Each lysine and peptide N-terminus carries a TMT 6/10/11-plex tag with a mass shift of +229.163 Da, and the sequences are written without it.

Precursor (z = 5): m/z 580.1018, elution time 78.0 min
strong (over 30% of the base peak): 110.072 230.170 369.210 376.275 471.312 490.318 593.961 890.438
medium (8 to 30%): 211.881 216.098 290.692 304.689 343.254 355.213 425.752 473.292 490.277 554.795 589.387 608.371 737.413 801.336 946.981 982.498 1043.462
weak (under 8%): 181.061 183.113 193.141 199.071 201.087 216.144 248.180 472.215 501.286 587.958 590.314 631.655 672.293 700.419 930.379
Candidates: {"LQHELEEAEERADIAESQVNK": 0.50, "IQHELEEAEERADIAESQVNK": 0.50}
Neutral mass: 2895.473 Da
Marked peaks for the leading candidate:
mz,ion
376.275,y1
490.318,y2
589.387,y3
343.254,b1
471.312,b2
608.371,b3
304.689,b3²⁺
737.413,b4
369.210,b4²⁺
425.752,b5²⁺
490.277,b6²⁺
554.795,b7²⁺
590.314,b8²⁺
890.438,b13²⁺
593.961,b13³⁺
946.981,b14²⁺
631.655,b14³⁺
982.498,b15²⁺
473.292,y2-NH3
700.419,y4-NH3
201.087,int. EA
216.098,int. SQ
472.215,int. ERAD
110.072,Imm-H
230.170,cleaved tag

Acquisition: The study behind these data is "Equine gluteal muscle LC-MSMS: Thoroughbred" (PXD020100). organism=Equus caballus. Sample conditions: strain: Thoroughbred; material: gluteus medius muscle; mixed groups: 5 RER-susceptible and 5 control horses in one TMT11 multiplex. The proteins underwent trypsin digestion. Acquisition was done on Q Exactive HF.